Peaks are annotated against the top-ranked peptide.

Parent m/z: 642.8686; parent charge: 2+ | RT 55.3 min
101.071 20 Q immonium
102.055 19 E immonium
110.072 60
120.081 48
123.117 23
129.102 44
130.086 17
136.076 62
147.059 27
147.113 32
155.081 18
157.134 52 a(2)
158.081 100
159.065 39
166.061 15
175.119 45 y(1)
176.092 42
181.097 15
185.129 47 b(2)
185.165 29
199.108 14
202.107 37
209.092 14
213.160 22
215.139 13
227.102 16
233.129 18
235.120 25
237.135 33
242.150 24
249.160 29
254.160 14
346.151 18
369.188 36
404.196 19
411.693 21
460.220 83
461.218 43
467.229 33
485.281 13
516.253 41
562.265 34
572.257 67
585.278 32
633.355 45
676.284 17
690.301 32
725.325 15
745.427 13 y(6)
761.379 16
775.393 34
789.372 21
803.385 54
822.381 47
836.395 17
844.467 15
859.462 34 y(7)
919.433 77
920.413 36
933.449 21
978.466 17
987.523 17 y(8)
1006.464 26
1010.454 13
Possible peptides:
1) AILQNTELLNR, strong, 90%
Modified residues: none
Calculated mass: 1283.7197 Da
Intensity explained: 12%
Source protein: Vanadium-dependent bromoperoxidase (vBPO, D8LTP5)
Position in protein: 405-415
Species: Ectocarpus siliculosus
Precursor neutral mass: 1283.723 Da
Stretches of unproven order: A1-I2, T6-N10

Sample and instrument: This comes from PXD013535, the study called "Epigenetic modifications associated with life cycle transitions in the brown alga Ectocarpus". The origin of the sample is Ectocarpus siliculosus. Sample details: strain: Ec32; material: histones from isolated nuclei; extract: acid-extracted histones, SDS-PAGE gel band, protease digest. The protein sample was treated with trypsin for digestion. For these measurements the instrument was Q Exactive HF-X and fragmentation was done by HCD.